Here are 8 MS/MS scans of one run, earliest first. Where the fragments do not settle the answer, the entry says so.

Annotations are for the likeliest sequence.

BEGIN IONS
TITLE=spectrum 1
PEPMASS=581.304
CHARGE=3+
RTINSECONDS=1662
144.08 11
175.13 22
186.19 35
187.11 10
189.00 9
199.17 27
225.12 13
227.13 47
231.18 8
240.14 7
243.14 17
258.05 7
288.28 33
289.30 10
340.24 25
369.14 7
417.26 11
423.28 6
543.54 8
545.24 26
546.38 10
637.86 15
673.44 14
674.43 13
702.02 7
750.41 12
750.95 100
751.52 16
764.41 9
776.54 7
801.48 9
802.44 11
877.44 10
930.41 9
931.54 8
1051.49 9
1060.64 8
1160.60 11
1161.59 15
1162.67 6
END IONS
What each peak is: 175.13 y1, 225.12 b3-18, 243.14 b3, 288.28 y2, 340.24 b4, 417.26 y3, 543.54 y13^3, 545.24 y4, 546.38 y4 isotope, 673.44 y5, 702.02 y11^2, 750.41 y12^2, 801.48 y6, 930.41 y7, 1051.49 b10-18, 1160.60 y9
Likeliest peptide: GGKPELTEEQKQEIR (confidence 0.99)
PTMs: none
Formula: C73H124N22O27
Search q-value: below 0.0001
Precursor neutral mass: 1740.890 Da

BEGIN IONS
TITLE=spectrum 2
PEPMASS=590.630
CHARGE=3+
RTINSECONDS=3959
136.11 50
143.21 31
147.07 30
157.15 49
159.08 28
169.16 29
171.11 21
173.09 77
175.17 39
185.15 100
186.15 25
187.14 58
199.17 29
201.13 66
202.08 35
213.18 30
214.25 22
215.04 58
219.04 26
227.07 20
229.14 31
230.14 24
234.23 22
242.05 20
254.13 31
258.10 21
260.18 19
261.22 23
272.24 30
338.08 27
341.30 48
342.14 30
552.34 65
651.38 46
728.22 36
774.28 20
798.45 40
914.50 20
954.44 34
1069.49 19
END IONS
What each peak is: no ion series assigned
Likeliest peptide: no reliable match
Precursor neutral mass: 1768.868 Da

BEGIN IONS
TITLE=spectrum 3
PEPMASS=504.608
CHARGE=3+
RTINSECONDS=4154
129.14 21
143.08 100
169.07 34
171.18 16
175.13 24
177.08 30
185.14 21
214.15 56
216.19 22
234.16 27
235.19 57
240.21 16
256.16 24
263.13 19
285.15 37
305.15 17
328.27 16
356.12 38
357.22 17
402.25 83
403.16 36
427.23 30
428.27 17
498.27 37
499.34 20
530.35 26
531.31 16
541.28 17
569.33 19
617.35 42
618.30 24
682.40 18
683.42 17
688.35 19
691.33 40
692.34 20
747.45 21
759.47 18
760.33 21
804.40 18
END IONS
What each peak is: 129.14 y1-18, 143.08 b2, 214.15 b3, 216.19 y2-18, 234.16 y2, 285.15 b4, 305.15 y3, 356.12 b5, 402.25 y4, 427.23 b6, 498.27 b7, 530.35 y6, 541.28 a8, 569.33 b8, 617.35 y7, 682.40 b9, 688.35 y8, 759.47 y9
Likeliest peptide: AAAAAAAALAAASGAPASK (confidence 0.99)
PTMs: none
Formula: C64H110N20O22
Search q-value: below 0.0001
Precursor neutral mass: 1510.802 Da

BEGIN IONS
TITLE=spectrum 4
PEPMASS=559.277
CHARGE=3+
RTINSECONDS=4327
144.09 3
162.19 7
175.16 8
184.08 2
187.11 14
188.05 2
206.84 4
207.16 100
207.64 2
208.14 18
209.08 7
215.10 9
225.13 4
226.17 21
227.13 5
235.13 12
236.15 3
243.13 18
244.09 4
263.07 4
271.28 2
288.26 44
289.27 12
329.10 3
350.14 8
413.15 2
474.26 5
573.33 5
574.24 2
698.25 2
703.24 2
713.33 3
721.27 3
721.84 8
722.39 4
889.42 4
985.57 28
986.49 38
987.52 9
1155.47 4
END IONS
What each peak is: 175.16 y1, 207.16 a2, 225.13 b4^2, 235.13 b2, 271.28 y2-17, 288.26 y2, 350.14 b3, 474.26 y4, 573.33 y5, 574.24 y5 isotope, 721.27 y13^2, 985.57 y9
Likeliest peptide: SFDVNKPGEEVADLR (confidence 0.99)
PTMs: none
Formula: C72H114N20O26
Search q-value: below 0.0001
Precursor neutral mass: 1674.809 Da

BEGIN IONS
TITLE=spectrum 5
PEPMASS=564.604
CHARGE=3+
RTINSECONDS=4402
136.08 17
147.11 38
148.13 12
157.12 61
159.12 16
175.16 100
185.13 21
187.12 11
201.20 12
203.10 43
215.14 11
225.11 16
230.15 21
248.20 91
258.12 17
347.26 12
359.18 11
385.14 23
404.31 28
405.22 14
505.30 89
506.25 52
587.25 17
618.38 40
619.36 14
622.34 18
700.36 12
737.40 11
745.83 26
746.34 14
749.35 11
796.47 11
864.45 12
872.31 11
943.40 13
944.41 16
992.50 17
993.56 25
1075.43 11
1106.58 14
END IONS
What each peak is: 147.11 y1, 175.16 a2, 185.13 b2-18, 203.10 b2, 230.15 y2-18, 248.20 y2, 347.26 y3, 404.31 y4, 505.30 y5, 587.25 b5, 618.38 y6, 619.36 y6 isotope, 700.36 b6, 745.83 y13^2, 749.35 y7, 943.40 b8, 992.50 y9
Likeliest peptide: TTC(cam)SHIENMITGVTK (confidence 0.99)
PTMs: carbamidomethylation on C3
Formula: C69H118N20O25S2
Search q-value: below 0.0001
Precursor neutral mass: 1690.790 Da

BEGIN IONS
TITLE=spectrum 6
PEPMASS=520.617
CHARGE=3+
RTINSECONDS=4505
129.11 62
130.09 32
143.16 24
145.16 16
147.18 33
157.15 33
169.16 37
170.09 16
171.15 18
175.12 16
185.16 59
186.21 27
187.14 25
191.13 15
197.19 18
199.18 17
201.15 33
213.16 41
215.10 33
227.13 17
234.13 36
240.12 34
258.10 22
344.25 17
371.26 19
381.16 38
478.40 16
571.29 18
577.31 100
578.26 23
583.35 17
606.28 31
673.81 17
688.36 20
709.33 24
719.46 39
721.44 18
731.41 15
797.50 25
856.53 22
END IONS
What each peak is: 129.11 y1-18, 147.18 y1, 185.16 a2, 191.13 y3^2, 213.16 b2, 234.13 y2, 381.16 y3, 577.31 y5, 578.26 y5 isotope, 583.35 b5, 688.36 y6-17
Likeliest peptide: VLEQLSGQQPVFSK (confidence 0.90)
PTMs: none
Formula: C70H114N18O22
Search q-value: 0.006
Precursor neutral mass: 1558.829 Da

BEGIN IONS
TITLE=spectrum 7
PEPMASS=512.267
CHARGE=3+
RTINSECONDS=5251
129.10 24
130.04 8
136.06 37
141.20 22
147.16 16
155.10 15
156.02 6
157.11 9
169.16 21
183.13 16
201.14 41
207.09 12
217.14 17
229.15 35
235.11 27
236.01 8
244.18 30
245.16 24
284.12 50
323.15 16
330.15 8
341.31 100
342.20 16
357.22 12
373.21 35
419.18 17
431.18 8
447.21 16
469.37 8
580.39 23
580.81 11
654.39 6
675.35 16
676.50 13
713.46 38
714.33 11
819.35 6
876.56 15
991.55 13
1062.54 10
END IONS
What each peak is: 129.10 y1-18, 136.06 imm. Y, 147.16 y1, 201.14 a2, 229.15 b2, 235.11 y4^2, 244.18 y2, 323.15 y3-18, 330.15 b6^2, 341.31 y3, 357.22 y6^2, 469.37 y4, 580.39 y10^2, 713.46 y6, 714.33 y6 isotope, 876.56 y7, 991.55 y8, 1062.54 y9
Likeliest peptide: IDFPADYPFKPPK (confidence 0.99)
PTMs: none
Formula: C76H107N15O19
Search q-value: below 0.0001
Precursor neutral mass: 1533.779 Da

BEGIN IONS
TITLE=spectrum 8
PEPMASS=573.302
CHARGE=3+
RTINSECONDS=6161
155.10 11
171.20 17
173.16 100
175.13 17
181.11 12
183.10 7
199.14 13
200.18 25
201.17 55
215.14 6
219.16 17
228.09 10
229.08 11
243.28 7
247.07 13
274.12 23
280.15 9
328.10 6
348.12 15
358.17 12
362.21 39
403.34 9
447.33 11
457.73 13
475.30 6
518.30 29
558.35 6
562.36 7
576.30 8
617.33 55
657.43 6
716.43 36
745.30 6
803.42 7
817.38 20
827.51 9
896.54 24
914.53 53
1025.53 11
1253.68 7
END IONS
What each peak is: 173.16 a2, 175.13 y1, 183.10 b2-18, 201.17 b2, 274.12 y2, 348.12 b3, 403.34 y3, 447.33 b4, 457.73 y8^2, 518.30 y4, 562.36 b5, 617.33 y5, 657.43 b6-18, 716.43 y6, 817.38 y7, 896.54 y8-18, 914.53 y8, 1025.53 y9-18, 1253.68 y11-18
Likeliest peptide: TVFVDLEPTVVDEVR (confidence 0.99)
PTMs: none
Formula: C77H124N18O26
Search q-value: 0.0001
Precursor neutral mass: 1716.884 Da

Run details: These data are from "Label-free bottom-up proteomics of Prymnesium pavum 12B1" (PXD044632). Sample source (organism): Prymnesium parvum. Recorded for this sample: strain: 12B1; material: lyophilized cell pellet; extract: tryptic peptides (urea/SDS lysate). The enzyme used for digestion was trypsin. Instrument = Orbitrap Fusion; fragmentation = HCD. Fragments were measured at unit resolution, so match them within 0.5 m/z.